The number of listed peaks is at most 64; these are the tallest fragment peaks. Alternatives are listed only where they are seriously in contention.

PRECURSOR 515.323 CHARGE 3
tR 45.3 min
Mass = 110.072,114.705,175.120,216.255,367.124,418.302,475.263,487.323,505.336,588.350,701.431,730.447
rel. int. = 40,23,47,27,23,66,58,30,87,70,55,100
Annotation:
175.120,y1 +R
475.263,y4 +ATQ
588.350,y5 +L
701.431,y6 +L
418.302,b1 +(+304.21)-I
505.336,b2 +S
730.447,b4 +PQ
487.323,b2-H2O
Rank 1: (+304.21)-ISPQLLLATQR (99%)
Elemental formula: C63[13C]7H123N17[15N]2O19; Matched intensity: 82%; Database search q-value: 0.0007; Species: Mus musculus; Neutral mass: 1542.947 Da; Order taken from the database: P3-Q4, A8-Q10

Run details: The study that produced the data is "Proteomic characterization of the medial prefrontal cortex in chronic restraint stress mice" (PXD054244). In terms of species, the sample is from Mus musculus. Experimental condition: material: medial prefrontal cortex. Digestion of the proteins employed trypsin. For these measurements the instrument was Orbitrap Fusion Lumos.